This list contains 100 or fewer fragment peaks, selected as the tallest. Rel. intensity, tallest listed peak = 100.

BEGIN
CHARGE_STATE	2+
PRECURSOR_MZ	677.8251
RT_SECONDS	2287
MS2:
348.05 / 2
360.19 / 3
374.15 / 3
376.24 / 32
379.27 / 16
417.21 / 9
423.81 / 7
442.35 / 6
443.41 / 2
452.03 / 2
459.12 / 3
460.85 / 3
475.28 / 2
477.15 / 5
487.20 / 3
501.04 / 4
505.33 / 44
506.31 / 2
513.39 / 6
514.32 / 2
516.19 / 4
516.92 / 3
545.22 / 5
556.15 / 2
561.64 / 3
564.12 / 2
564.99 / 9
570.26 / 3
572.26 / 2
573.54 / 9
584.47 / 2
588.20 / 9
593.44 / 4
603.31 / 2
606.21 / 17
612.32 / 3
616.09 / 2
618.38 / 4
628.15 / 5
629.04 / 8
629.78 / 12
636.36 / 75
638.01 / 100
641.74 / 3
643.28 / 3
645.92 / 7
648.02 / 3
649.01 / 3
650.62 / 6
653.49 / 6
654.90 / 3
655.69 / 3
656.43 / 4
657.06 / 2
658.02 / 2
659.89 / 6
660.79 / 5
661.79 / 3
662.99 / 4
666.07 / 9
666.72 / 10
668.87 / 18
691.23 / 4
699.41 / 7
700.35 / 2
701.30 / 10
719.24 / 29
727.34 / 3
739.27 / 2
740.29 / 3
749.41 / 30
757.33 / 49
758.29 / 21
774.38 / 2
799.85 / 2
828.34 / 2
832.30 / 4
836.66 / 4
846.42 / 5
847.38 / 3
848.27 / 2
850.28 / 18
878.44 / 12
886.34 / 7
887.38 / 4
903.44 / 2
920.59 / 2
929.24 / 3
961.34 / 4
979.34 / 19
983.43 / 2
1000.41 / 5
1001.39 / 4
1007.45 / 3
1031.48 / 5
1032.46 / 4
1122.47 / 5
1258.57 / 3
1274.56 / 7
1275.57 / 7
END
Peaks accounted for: {"348.05": "b_3", "376.24": "y_1", "459.12": "b_4-H2O", "477.15": "b_4", "505.33": "y_2", "506.31": "y_2 iso1", "588.20": "b_5-H2O", "606.21": "b_5", "636.36": "y_3", "668.87": "precursor-H2O++", "701.30": "b_6-H2O", "719.24": "b_6", "749.41": "y_4", "832.30": "b_7-H2O", "850.28": "b_7", "878.44": "y_5", "961.34": "b_8-H2O", "979.34": "b_8", "1007.45": "y_6", "1122.47": "y_7"}
Shortlist:
1) MTDEEIMEK[TMT6plex] (0.99)
Molecular formula: C53[13C]4H96N11[15N]O21S2
Calculated monoisotopic mass: 1353.6359 Da
Precursor mass error: -0.2 ppm
Bond coverage: 7 of 8
From protein: Serine/threonine-protein kinase PAK 2 (PAK2, Q13177)
Precursor neutral mass: 1353.636 Da
Order not shown by the fragments: M1-T2

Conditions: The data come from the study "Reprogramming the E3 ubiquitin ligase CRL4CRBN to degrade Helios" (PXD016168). Sample origin: Homo sapiens. Sample conditions: run type: fraction series; strain: Jurkat; material: cells; health: T-cell acute lymphoblastic leukemia cell line; time: 4 hours; tmt channels: vehicle (DMSO) x3, ALV1 1 µM, ALV2 1 µM; fraction: 1. Peptides were generated by digestion with trypsin. Acquired on Orbitrap Fusion Lumos with CID. MS2 resolution: low (0.5 m/z tolerance).